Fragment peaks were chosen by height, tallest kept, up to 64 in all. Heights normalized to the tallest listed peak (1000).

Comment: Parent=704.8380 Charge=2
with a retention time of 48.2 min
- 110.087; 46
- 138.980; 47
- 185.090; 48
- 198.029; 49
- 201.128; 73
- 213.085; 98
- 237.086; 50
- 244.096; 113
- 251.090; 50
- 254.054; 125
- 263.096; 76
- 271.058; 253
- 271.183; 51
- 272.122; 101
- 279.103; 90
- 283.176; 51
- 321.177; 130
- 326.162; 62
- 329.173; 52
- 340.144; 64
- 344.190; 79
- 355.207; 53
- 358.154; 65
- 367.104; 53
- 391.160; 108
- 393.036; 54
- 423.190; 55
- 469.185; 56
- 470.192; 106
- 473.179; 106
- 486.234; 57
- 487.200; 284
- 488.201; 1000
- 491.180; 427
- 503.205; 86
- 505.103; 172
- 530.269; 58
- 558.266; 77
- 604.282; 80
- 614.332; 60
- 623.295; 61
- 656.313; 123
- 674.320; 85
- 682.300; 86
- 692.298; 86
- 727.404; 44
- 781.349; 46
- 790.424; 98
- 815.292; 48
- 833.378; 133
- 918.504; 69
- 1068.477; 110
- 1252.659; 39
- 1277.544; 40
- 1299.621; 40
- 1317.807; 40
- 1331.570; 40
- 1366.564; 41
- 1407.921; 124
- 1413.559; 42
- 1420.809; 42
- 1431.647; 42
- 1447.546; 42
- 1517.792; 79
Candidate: QDFITSLLPDME [0.98]
Mods: none; Elemental formula: C62H97N13O22S; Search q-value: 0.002; Source protein: Lymphocyte antigen 75 (LY75, O60449); Residues: 996-1007; Order not shown by the fragments: Q1-D2, I4-S6, P9-D10, M11-E12
Fragment assignments: b(2) (244.096) | y(2) (279.103) | b(3) (391.160) | y(4)-18 (473.179) | b(4)-18 (486.234) | b(4)-17 (487.200) | y(4) (491.180) | y(5) (604.282) | b(6)-18 (674.320) | b(6) (692.298) | b(8) (918.504)

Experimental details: organism=Homo sapiens. Experimental condition: run type: fraction series; strain: IHW09093; material: HLA-homozygous B lymphoblastoid cells; medium: RPMI with 15% fetal bovine serum and sodium pyruvate; extract: HLA-DQ-bound peptides (SPVL3 antibody affinity eluate); fraction: RP-HPLC fraction 27. Take into account that no protease digestion was applied to these peptides. The mass spectrometer was TripleTOF 5600.